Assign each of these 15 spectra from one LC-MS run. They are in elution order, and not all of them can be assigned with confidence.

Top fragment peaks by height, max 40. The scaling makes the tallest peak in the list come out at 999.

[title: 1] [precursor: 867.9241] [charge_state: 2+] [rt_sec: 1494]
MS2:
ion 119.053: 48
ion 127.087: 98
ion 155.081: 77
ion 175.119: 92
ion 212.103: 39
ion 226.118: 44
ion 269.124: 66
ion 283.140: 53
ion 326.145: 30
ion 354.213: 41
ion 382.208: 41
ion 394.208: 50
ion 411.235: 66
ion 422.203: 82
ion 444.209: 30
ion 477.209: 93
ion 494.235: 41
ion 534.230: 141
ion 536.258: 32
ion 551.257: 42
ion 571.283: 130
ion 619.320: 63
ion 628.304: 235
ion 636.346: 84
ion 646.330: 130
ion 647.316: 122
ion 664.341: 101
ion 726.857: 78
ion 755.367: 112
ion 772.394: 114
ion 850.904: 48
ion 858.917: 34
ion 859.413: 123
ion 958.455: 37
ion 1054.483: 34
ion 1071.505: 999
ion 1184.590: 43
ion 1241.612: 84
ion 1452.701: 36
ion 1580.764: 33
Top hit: unidentified
Precursor neutral mass: 1733.834 Da

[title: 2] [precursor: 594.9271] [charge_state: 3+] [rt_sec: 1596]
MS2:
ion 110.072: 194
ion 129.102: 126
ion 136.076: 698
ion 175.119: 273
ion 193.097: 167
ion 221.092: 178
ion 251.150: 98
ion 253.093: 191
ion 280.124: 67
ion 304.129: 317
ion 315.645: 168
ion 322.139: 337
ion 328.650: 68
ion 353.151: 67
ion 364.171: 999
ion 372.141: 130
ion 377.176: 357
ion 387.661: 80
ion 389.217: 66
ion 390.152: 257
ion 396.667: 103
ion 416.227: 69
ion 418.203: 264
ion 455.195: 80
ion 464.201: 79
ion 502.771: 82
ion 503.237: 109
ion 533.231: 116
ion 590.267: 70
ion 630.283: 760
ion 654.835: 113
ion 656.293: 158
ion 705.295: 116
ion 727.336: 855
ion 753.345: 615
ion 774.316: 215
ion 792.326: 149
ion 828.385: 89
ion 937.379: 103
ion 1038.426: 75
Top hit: DHHLSDSYTPPDQDR (confidence 0.99)
Share of listed intensity explained: 68%; Protein: Hyaluronan and proteoglycan link protein 1 (Hapln1, Q9QUP5); Organism: Mus musculus; Precursor neutral mass: 1781.759 Da
Ions assigned: y1 +R 175.119, y3 +QD 418.203, y4 +D 533.231, y5 +P 630.283, y5^2 315.645, y6 +P 727.336, y6^2 364.171, y7 +T 828.385, b2 +DH 253.093, b3 +H 390.152, b4 +L 503.237, b5 +S 590.267, b6 +D 705.295, b6^2 353.151, b7 +S 792.326, b7^2 396.667, b3-H2O 372.141, b7-H2O 774.316, b7-H2O^2 387.661, b8-H2O 937.379, b9-H2O 1038.426, int HL 251.150, immonium H 110.072, immonium Y 136.076

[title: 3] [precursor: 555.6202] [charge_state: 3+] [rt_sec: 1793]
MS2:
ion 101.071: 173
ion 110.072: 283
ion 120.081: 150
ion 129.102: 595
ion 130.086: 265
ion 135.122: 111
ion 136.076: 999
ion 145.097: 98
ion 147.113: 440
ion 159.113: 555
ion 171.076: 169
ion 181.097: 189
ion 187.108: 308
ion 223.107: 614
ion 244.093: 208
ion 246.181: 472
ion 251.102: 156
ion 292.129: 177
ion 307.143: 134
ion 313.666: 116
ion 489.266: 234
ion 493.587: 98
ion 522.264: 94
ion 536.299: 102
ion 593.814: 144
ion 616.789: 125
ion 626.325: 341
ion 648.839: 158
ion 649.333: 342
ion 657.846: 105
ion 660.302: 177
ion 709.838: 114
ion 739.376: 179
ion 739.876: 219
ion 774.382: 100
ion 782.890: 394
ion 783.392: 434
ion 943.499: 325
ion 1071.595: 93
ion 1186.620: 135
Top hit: VSYQDKGFLHNEVK isolated at M+1 (confidence 0.99)
Share of listed intensity explained: 89%; Protein: Proteoglycan 4 (Prg4, Q9JM99); Organism: Mus musculus; Precursor neutral mass: 1663.839 Da (M+1 peak)
Ions assigned: y1 +K 147.113, y2 +V 246.181, y4 +NE 489.266, y5 +H 626.325, y5^2 313.666, y8 +GFL 943.499, y9 +K 1071.595, y9^2 536.299, y10 +D 1186.620, y10^2 593.814, y11^2 +Q 657.846, y12^2 +Y 739.376, y13^2 +S 782.890, y13^3 522.264, b2 +VS 187.108, b12^2 709.838, y1-H2O 129.102, y1-NH3 130.086, y11-H2O^2 648.839, y11-NH3^2 649.333, y13-NH3^2 774.382, a2 159.113, int SY-CO 223.107, int QD 244.093, int SY 251.102, int YQ 292.129, immonium Q 101.071, immonium H 110.072, immonium F 120.081, immonium Y 136.076, y12^2 13C 739.876, y13^2 13C 783.392

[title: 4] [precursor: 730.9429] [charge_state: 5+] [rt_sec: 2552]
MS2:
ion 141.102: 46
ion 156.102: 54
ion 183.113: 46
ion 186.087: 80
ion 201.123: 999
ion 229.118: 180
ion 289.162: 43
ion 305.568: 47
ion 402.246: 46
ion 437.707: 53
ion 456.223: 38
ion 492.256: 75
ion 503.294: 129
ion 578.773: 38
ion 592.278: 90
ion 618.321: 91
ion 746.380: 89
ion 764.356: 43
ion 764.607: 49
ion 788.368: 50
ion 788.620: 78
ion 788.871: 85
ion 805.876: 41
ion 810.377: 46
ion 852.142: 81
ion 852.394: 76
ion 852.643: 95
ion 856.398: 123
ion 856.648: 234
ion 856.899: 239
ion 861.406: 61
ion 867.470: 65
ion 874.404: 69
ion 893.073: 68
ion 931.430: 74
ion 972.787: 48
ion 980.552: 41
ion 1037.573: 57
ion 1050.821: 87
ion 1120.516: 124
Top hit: DIANSPHELYR(cit)NNYATMRPDSTEIDQDTINR (confidence 0.35); else DIANSPHELYRN(deam)NYATMRPDSTEIDQDTINR (confidence 0.30); else DIAN(deam)SPHELYRNNYATMRPDSTEIDQDTINR (confidence 0.10); else DIANSPHELYRNNYATMRPDSTEIDQDTINR isolated at M+1 (confidence 0.10)
Protein: Collagen alpha-2(VI) chain (Col6a2, Q02788); Organism: Mus musculus; Precursor neutral mass: 3649.678 Da
Ions assigned (best match): y2 +NR 289.162, y3 +I 402.246, y4 +T 503.294, y5 +D 618.321, y6 +Q 746.380, y7 +D 861.406, y19^2 1120.516, y24^3 972.787, y26^3 +PH 1050.821, b2 +DI 229.118, b23^3 893.073, a2 201.123, int AN 186.087, int RPDS 456.223

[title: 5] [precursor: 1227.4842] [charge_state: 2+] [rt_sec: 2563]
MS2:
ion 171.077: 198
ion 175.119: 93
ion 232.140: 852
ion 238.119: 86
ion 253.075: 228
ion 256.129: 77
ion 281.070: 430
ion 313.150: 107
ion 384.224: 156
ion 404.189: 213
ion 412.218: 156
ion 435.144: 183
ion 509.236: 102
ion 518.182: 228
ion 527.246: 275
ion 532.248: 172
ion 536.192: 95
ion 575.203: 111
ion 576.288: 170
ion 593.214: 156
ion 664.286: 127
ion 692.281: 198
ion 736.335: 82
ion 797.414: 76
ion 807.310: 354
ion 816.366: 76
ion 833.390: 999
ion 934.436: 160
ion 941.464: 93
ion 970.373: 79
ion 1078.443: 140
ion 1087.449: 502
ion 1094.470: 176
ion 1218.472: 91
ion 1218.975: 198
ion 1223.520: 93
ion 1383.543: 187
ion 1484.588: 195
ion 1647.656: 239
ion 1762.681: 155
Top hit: C(pyrocam)HPGTGVDYTC(cam)EC(cam)TPGFQGDGR (confidence 0.75)
Precursor neutral mass: 2452.954 Da
Ions assigned: y1 +R 175.119, y2 +G 232.140, y4 +GD 404.189, y5 +Q 532.248, y7 +GF 736.335, y8 +P 833.390, y9 +T 934.436, y10 +C(cam) 1094.470, y11 +E 1223.520, y12 +C(cam) 1383.543, y13 +T 1484.588, y14 +Y 1647.656, y15 +D 1762.681, y20^2 1087.449, b2 +C(pyrocam)H 281.070, b4 +PG 435.144, b5 +T 536.192, b6 +G 593.214, b7 +V 692.281, b8 +D 807.310, b9 +Y 970.373, y8-NH3 816.366, y20-H2O^2 1078.443, b5-H2O 518.182, b6-H2O 575.203, a2 253.075, a7 664.286, parent-H2O^2 1218.472, parent-NH3^2 1218.975, int PGT-H2O 238.119, int PGT 256.129, int PGTG 313.150, int PGTGV 412.218, int PGTGVD 527.246

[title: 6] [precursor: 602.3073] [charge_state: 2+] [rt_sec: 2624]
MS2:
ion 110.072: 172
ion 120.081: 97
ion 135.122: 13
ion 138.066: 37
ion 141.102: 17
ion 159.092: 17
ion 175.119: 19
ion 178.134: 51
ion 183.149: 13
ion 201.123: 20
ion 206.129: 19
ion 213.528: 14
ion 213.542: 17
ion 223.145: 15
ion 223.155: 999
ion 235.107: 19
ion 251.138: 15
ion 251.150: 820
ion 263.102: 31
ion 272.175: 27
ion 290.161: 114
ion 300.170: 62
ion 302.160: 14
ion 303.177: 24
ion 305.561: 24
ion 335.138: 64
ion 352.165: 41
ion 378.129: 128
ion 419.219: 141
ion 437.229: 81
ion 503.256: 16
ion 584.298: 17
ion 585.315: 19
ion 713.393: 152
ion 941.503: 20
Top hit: FDDLPLAEQR (confidence 0.85)
Share of listed intensity explained: 15%; Protein: Sarcoplasmic/endoplasmic reticulum calcium ATPase 1 (Atp2a1, Q8R429); Organism: Mus musculus; Precursor neutral mass: 1202.600 Da
Ions assigned: y1 +R 175.119, y2 +Q 303.177, y4 +AE 503.256, y6 +PL 713.393, y8 +DL 941.503, b2 +FD 263.102, b3 +D 378.129, a2 235.107, immonium F 120.081

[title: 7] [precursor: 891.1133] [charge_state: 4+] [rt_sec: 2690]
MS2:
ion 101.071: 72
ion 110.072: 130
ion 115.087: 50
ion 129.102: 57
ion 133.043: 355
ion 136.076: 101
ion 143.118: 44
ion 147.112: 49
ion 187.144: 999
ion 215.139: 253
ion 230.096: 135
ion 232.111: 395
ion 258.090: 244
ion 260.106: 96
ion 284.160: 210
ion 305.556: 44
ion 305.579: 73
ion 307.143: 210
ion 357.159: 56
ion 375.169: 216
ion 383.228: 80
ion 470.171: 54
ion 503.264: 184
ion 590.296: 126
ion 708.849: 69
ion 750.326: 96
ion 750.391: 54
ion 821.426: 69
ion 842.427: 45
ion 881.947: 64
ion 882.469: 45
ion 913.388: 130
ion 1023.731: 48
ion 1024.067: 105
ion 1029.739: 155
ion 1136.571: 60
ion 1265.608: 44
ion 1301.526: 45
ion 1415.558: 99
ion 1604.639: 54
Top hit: TLC(cam)VPC(cam)PDHSYTDSWHTSDEC(cam)VYC(cam)SPVC(cam)K isolated at M+1 (confidence 0.90)
Share of listed intensity explained: 82%; Protein: Tumor necrosis factor receptor superfamily member 11B (Tnfrsf11b, O08712); Organism: Mus musculus; Precursor neutral mass: 3560.424 Da (M+1 peak)
Ions assigned: y1 +K 147.112, y2 +C(cam) 307.143, y4 +PV 503.264, y5 +S 590.296, y6 +C(cam) 750.326, y7 +Y 913.388, y10 +EC(cam)V 1301.526, y13 +TSD 1604.639, y23^2 1415.558, y25^3 +PC(cam) 1029.739, b2 +TL 215.139, b3 +C(cam) 375.169, y1-H2O 129.102, b3-H2O 357.159, a2 187.144, int PC(cam)-CO 230.096, int C(cam)V-CO 232.111, int PC(cam) 258.090, int C(cam)V 260.106, int SPV 284.160, int PC(cam)PD 470.171, immonium H 110.072, immonium C(cam) 133.043, immonium Y 136.076

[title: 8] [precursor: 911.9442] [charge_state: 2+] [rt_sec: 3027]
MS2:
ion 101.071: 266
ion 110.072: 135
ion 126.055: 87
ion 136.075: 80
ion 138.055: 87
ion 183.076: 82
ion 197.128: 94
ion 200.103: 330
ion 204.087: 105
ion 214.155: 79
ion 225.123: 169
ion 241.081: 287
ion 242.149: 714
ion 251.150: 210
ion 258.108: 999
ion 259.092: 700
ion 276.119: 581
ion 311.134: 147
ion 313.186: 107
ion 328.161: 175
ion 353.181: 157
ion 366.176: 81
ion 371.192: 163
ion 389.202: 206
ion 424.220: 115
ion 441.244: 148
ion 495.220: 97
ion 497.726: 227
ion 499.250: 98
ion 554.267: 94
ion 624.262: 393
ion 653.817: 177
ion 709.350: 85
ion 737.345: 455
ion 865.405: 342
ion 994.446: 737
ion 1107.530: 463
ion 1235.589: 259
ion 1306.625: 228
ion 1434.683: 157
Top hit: LHDEEIQELQAQIQE (confidence 0.99)
Share of listed intensity explained: 86%; Protein: Vimentin (Vim, P20152); Organism: Mus musculus; Precursor neutral mass: 1821.874 Da
Ions assigned: y2 +QE 276.119, y3 +I 389.202, b2 +LH 251.150, b3 +D 366.176, b4 +E 495.220, b5 +E 624.262, b6 +I 737.345, b7 +Q 865.405, b8 +E 994.446, b8^2 497.726, b9 +L 1107.530, b9^2 554.267, b10 +Q 1235.589, b11 +A 1306.625, b11^2 653.817, b12 +Q 1434.683, y2-H2O 258.108, y2-NH3 259.092, y3-H2O 371.192, y4-H2O 499.250, a6 709.350, int QA 200.103, int IQ-CO 214.155, int IQ 242.149, int LQA 313.186, int QAQ 328.161, int LQAQ 441.244, immonium Q 101.071, immonium H 110.072

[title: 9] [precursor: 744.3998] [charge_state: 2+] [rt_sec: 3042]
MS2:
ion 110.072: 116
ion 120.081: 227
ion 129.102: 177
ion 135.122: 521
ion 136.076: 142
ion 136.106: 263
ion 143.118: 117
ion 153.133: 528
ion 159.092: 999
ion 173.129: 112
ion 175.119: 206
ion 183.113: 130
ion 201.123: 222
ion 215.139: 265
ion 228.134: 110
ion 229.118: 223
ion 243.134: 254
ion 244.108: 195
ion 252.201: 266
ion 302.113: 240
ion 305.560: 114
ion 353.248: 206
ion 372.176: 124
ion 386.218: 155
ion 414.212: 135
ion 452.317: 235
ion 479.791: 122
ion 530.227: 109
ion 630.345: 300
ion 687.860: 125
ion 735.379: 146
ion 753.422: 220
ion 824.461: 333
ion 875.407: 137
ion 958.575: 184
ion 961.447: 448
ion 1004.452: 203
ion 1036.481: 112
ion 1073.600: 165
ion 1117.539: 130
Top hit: LDWDK(+6)AWDVTVK(+6) (confidence 0.99)
Share of listed intensity explained: 63%; Protein: Glycogen phosphorylase, muscle form (Pygm, Q9WUB3); Organism: Mus musculus; Precursor neutral mass: 1486.785 Da
Ions assigned: y1 +K(+6) 153.133, y2 +V 252.201, y3 +T 353.248, y4 +V 452.317, y6 +WD 753.422, y7 +A 824.461, y8 +K(+6) 958.575, y8^2 479.791, y9 +D 1073.600, y10^2 +W 630.345, y11^2 +D 687.860, b2 +LD 229.118, b4 +WD 530.227, b6 +K(+6)A 735.379, b8 +WD 1036.481, y1-H2O 135.122, y1-NH3 136.106, b9-H2O 1117.539, a2 201.123, int DW 302.113, immonium W 159.092

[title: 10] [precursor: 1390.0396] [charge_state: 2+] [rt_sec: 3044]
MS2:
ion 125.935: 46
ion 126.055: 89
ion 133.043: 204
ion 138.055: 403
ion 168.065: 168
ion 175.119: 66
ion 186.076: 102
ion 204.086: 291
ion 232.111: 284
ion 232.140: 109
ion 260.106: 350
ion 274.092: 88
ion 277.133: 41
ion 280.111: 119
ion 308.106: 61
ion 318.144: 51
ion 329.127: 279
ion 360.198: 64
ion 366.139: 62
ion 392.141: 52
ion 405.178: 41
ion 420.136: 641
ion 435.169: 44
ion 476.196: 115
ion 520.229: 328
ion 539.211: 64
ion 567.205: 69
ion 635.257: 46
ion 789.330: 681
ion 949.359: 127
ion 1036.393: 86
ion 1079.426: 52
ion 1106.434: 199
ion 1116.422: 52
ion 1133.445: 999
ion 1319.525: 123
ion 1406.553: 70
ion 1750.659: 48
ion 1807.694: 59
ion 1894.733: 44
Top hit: C(cam)VC(cam)FPGYSGPSC(cam)SWPSC(cam)PGDC(cam)QGR isolated at M+1 (confidence 0.99)
Share of listed intensity explained: 74%; Precursor neutral mass: 2778.065 Da (M+1 peak)
Ions assigned: y1 +R 175.119, y2 +G 232.140, y3 +Q 360.198, y4 +C(cam) 520.229, y5 +D 635.257, y7 +PG 789.330, y8 +C(cam) 949.359, y9 +S 1036.393, y10 +P 1133.445, y11 +W 1319.525, y12 +S 1406.553, y15 +PSC(cam) 1750.659, y16 +G 1807.694, y17 +S 1894.733, y20^2 +PGY 1106.434, b2 +C(cam)V 260.106, b3 +C(cam) 420.136, b4 +F 567.205, y10-NH3 1116.422, a1 133.043, a2 232.111, a3 392.141, a4 539.211, int C(cam)F-CO 280.111, int C(cam)F 308.106, int PGY 318.144, int PGYS 405.178

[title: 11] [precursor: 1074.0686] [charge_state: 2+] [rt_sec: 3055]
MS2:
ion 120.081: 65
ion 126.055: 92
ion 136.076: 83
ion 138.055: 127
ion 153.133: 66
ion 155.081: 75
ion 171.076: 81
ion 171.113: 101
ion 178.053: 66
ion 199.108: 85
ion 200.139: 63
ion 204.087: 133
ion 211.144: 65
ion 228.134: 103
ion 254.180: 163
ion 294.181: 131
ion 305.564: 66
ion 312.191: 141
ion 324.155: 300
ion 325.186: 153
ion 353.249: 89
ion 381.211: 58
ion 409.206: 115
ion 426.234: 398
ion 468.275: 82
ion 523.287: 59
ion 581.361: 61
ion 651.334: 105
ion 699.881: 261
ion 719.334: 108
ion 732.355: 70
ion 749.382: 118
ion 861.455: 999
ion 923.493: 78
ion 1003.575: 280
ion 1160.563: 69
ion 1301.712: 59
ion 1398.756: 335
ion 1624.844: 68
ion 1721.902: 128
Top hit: TPLNPPEPPSNPPEVLDVTK(+6) (confidence 0.99)
Share of listed intensity explained: 81%; Protein: Titin (Ttn, A2ASS6); Organism: Mus musculus; Precursor neutral mass: 2146.123 Da
Ions assigned: y1 +K(+6) 153.133, y2 +T 254.180, y3 +V 353.249, y4 +D 468.275, y5 +L 581.361, y9 1003.575, y12 +PSN 1301.712, y13 +P 1398.756, y13^2 699.881, y15 +PE 1624.844, y16 +P 1721.902, y16^2 861.455, b2 +TP 199.108, b3 +L 312.191, b4 +N 426.234, b5 +P 523.287, b7 +PE 749.382, b3-H2O 294.181, b4-NH3 409.206, b7-NH3 732.355, a2 171.113, int LN-CO 200.139, int PL 211.144, int LN 228.134, int PPE 324.155, int PLN 325.186, int PPEVLD 651.334

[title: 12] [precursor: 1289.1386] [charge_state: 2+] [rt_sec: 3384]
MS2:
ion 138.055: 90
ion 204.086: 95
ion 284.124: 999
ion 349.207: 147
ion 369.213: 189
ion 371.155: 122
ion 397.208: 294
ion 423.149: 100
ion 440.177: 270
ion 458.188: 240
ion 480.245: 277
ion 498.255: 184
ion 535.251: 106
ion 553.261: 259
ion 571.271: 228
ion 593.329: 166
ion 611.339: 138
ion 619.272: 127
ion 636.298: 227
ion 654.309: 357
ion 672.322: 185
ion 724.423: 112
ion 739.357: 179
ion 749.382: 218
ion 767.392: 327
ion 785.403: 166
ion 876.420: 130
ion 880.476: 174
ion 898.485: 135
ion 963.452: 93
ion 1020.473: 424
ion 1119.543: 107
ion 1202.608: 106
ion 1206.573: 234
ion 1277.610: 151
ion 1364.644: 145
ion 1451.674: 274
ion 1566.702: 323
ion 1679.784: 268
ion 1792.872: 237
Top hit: SSPADITILLDSSASVGSHNFETTK (confidence 0.99)
Share of listed intensity explained: 79%; Protein: Collagen alpha-1(VI) chain (Col6a1, Q04857); Organism: Mus musculus; Precursor neutral mass: 2576.263 Da
Ions assigned: y3 +TTK 349.207, y6 +NFE 739.357, y7 +H 876.420, y8 +S 963.452, y9 +G 1020.473, y10 +V 1119.543, y11 +S 1206.573, y12 +A 1277.610, y13 +S 1364.644, y14 +S 1451.674, y15 +D 1566.702, y16 +L 1679.784, y17 +L 1792.872, b5 458.188, b6 +I 571.271, b7 +T 672.322, b8 +I 785.403, b9 +L 898.485, b5-H2O 440.177, b6-H2O 553.261, b7-H2O 654.309, b8-H2O 767.392, b9-H2O 880.476, int PAD 284.124, int SPAD 371.155, int PADI 397.208, int PADIT 498.255, int PADITI 611.339

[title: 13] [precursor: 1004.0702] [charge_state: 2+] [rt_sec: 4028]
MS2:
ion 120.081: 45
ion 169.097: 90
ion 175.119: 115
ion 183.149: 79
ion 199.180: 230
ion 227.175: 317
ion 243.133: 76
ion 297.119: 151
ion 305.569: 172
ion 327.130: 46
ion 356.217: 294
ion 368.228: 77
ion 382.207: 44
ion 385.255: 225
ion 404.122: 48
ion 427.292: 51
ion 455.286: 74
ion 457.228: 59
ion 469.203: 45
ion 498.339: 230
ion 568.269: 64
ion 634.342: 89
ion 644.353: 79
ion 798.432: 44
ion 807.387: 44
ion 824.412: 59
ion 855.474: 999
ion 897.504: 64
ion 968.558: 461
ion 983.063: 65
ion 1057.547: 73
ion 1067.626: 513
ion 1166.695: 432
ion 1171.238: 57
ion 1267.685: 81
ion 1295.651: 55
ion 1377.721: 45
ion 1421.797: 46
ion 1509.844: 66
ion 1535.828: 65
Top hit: LLEVDNR(cit)VVLPMELPIR (confidence 0.90)
Share of listed intensity explained: 73%; Precursor neutral mass: 2006.126 Da
Ions assigned: y1 +R 175.119, y3 +PI 385.255, y4 +L 498.339, y7 +PME 855.474, y8 +L 968.558, y9 +V 1067.626, y10 +V 1166.695, b2 +LL 227.175, b3 +E 356.217, b4 +V 455.286, y3-NH3 368.228, y13-NH3 1535.828, b7-NH3 824.412, a2 199.180, a4 427.292, int LE 243.133, int LEVD 457.228

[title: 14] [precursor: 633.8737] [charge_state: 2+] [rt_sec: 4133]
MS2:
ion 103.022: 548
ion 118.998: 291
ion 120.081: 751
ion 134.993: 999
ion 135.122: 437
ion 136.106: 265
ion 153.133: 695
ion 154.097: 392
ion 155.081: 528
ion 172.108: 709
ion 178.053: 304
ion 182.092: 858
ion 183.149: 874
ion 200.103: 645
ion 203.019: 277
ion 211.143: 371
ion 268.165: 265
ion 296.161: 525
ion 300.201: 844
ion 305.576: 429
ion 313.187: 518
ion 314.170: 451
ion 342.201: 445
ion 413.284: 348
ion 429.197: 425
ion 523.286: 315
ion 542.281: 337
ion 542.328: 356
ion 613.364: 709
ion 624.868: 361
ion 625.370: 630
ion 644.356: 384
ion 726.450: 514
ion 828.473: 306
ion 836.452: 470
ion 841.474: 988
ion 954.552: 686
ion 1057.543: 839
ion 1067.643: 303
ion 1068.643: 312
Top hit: QALLDIAELFK(+6) (confidence 0.99)
Share of listed intensity explained: 62%; Protein: Carnitine O-palmitoyltransferase 1, muscle isoform (Cpt1b, Q924X2); Organism: Mus musculus; Precursor neutral mass: 1265.733 Da
Ions assigned: y1 +K(+6) 153.133, y2 +F 300.201, y3 +L 413.284, y4 +E 542.328, y5 +A 613.364, y6 +I 726.450, y7 +D 841.474, y8 +L 954.552, y9 +L 1067.643, b2 +QA 200.103, b3 +L 313.187, y1-H2O 135.122, y1-NH3 136.106, b2-H2O 182.092, b3-NH3 296.161, b5-H2O 523.286, b8-H2O 836.452, a2 172.108, parent-H2O^2 624.868, int IAE 314.170, int LLD 342.201, int DIAE 429.197, immonium F 120.081, y9 13C 1068.643

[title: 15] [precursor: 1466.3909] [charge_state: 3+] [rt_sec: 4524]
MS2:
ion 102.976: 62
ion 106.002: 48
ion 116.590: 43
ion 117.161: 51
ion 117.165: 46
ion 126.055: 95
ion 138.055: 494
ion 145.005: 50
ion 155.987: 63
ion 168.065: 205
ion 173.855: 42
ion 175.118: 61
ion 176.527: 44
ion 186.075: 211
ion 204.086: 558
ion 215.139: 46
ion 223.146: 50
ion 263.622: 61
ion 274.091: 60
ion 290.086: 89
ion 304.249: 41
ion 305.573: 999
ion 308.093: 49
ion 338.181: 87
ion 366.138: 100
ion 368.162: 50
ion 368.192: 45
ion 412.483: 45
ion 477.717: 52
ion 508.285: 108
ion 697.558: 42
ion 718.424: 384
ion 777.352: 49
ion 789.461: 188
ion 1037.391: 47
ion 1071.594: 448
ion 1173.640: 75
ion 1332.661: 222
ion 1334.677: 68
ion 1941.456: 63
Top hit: FSLSDNVEEGSWSASVLDQQDNVLSLQLC(cam)TPANAPIGLYR isolated at M+3 (confidence 0.50)
Precursor neutral mass: 4396.151 Da (M+3 peak)
Ions assigned: y1 +R 175.118, y2 +Y 338.181, y4 +GL 508.285, y6 +PI 718.424, y7 +A 789.461, y10 +PAN 1071.594, y12 +C(cam)T 1332.661

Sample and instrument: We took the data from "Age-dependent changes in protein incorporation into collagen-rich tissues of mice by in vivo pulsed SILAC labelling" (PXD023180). Source organism: Mus musculus. The sample: treatment: pulsed SILAC heavy lysine diet. The proteins underwent trypsin digestion. Spectra were acquired by HCD fragmentation.